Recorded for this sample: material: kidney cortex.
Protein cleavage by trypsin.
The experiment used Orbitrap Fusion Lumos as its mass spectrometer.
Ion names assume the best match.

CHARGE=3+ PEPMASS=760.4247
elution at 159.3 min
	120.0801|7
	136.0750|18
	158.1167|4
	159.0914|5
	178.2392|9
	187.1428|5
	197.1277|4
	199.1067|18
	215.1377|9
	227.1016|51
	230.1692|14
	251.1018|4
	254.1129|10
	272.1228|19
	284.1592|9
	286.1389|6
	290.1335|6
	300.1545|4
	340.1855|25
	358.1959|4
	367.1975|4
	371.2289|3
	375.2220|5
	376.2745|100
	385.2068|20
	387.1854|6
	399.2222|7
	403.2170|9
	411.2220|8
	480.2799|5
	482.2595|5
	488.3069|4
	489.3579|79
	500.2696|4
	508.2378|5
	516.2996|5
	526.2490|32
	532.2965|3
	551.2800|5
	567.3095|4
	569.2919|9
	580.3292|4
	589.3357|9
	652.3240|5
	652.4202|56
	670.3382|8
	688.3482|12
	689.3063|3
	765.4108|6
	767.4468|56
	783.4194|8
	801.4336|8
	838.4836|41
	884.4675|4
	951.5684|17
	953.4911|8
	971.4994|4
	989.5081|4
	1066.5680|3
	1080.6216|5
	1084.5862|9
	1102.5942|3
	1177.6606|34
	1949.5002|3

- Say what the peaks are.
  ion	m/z
imm(Y)	136.08
TI-CO internal	187.14
TI-H2O internal	197.13
PE-CO internal	199.11
TI internal	215.14
PE internal	227.10
intact tag	230.17
b3-H2O	272.12
LGD internal	286.14
b3	290.13
LAD internal	300.15
IPE internal	340.19
y4-H2O^2+	375.22
y1	376.27
b4-H2O	385.21
GDIT internal	387.19
ILGD internal	399.22
b4	403.22
PELA internal	411.22
a5	488.31
y2	489.36
b5	516.30
PELAD internal	526.25
y7-NH3^2+	532.30
y8-H2O^2+	580.33
y8^2+	589.34
y3	652.42
b7-H2O	670.34
b7	688.35
PELADY internal	689.31
y4	767.45
b8-H2O	783.42
b8	801.43
y5	838.48
b9-H2O	884.47
y6	951.57
b10-H2O	971.50
b10	989.51
b11-H2O	1084.59
b11	1102.59
y8	1177.66

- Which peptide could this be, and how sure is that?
  TSTILGDITSIPELADYIK(tmt) - 99%

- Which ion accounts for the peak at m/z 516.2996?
  m/z 516.2996, ion b5, the first 5 residues (TSTIL), charge 1+.

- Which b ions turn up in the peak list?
  b3, b4, b5, b7, b8, b10 and b11.

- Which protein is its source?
  PH domain-containing protein (FERMT2, A0ABI7WSG6), residues 373 to 391.